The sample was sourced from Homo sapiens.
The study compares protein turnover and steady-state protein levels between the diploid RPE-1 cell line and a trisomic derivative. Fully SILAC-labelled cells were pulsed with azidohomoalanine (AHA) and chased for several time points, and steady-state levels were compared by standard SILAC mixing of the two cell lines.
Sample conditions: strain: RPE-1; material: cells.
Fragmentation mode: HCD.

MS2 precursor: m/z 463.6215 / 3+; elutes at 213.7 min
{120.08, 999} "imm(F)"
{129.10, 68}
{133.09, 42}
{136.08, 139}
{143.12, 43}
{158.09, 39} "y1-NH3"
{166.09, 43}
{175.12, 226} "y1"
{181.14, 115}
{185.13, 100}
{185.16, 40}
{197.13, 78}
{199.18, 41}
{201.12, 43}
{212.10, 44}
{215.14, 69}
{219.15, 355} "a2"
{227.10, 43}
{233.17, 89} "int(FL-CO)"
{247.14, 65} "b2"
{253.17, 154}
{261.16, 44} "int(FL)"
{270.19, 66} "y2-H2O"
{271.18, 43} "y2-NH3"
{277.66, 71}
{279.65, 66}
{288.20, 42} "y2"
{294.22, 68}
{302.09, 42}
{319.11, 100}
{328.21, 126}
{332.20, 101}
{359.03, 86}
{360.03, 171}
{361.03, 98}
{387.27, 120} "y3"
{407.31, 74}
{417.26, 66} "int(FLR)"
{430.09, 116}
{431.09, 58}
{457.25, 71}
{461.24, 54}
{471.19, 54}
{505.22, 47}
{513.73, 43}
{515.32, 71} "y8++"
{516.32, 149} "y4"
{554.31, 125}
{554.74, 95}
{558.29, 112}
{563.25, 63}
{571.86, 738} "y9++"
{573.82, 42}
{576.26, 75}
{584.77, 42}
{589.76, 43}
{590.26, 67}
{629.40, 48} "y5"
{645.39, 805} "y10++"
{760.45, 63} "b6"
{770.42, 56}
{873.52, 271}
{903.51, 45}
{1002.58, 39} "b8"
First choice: VFLRPFLEVIR
Confidence: very strong
Not ruled out: -
Modified residues: none
Precursor error: +6.2 ppm
Matched intensity: 53%
Backbone bonds with an ion: 8 of 10
Protein match: Golgi-specific brefeldin A-resistance guanine nucleotide exchange factor 1 (GBF1, Q92538)
Residues: 63-73
Protein's organism: Homo sapiens
Measured neutral mass: 1387.843 Da
Residues the ladder does not order: R4-F6